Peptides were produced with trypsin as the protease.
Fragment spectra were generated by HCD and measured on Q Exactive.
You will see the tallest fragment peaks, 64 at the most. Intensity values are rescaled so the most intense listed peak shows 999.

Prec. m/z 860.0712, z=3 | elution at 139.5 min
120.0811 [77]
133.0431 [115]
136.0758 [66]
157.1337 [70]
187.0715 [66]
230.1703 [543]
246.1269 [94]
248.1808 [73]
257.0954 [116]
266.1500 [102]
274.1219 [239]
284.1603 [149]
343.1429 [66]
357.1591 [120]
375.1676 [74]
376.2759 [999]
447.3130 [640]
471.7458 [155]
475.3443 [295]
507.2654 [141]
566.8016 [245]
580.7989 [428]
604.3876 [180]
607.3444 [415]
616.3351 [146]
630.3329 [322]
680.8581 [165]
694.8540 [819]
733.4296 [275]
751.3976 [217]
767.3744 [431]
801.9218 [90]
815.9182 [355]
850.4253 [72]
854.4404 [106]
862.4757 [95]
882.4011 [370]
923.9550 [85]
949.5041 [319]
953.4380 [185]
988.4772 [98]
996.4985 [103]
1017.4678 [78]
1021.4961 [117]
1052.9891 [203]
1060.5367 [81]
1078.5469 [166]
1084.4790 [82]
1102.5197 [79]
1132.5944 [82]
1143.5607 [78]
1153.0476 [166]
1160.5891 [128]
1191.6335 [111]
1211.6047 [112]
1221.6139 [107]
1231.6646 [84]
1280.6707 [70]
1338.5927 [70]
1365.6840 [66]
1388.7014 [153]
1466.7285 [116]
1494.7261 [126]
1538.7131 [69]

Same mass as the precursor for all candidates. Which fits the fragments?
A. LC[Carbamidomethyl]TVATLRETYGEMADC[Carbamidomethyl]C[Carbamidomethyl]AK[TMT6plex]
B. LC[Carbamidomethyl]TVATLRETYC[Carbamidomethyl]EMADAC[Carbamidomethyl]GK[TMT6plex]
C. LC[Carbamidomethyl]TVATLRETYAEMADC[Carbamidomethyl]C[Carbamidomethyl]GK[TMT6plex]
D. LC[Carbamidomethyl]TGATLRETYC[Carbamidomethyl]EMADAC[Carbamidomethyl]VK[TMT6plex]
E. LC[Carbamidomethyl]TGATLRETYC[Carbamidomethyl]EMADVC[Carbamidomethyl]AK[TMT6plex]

Pick A, LC[Carbamidomethyl]TVATLRETYGEMADC[Carbamidomethyl]C[Carbamidomethyl]AK[TMT6plex].

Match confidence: confident, 99%
Marked peaks: 133.0431 [imm C(cam)], 136.0758 [imm Y], 230.1703 [tag ion], 246.1269 [a2+], 274.1219 [b2+], 357.1591 [b3-H2O+], 375.1676 [b3+], 376.2759 [y1+], 447.3130 [y2+], 607.3444 [y3+], 767.3744 [y4+], 882.4011 [y5+], 953.4380 [y6+], 1017.4678 [y15++], 1052.9891 [y16++], 1084.4790 [y7+], 1102.5197 [y17++], 1153.0476 [y18++], 1365.6840 [b12+], 1466.7285 [a13+], 1494.7261 [b13+]